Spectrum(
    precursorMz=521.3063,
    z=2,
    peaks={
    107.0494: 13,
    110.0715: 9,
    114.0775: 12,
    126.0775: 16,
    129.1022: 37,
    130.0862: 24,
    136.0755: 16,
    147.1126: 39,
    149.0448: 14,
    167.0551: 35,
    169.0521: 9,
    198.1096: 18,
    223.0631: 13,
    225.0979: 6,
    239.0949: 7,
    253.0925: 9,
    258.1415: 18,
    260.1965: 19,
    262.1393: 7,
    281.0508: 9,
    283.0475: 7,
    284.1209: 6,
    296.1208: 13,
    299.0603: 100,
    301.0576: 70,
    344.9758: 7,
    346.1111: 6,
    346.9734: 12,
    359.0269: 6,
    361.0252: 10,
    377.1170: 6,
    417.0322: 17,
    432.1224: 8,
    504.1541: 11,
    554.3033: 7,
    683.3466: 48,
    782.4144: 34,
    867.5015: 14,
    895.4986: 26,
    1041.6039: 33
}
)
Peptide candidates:
- ARTPQEVLK (confidence 99%)
Formula: C45H80N14O14
Monoisotopic mass: 1040.5978 Da
Explained intensity: 37%
Bond coverage: 4 of 8
Protein match: Glutamine synthetase (glnA, P77961)
Order not shown by the fragments: A1-Q5
Peak assignments: y1-18 = 129.1022 | y1-17 = 130.0862 | y1 = 147.1126 | y2 = 260.1965 | b5 = 554.3033 | b6 = 683.3466 | b7 = 782.4144 | a8 = 867.5015 | b8 = 895.4986 | p = 1041.6039

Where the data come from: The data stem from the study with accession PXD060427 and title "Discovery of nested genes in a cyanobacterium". In terms of species, the sample is from Synechocystis sp. PCC 6803. Conditions of this sample: strain: PCC 6803 wild type; material: cells; genotype: wild type carrying rhamnose-inducible FLAG-tagged protein plasmid; medium: CD medium, high-density cultivation; time: 24 h after rhamnose induction; extract: anti-FLAG co-immunoprecipitation eluate. The digest was prepared with trypsin. The data come from Q Exactive HF. The peak lists were processed by MaxQuant, which moves fragments of known charge to their 1+ m/z.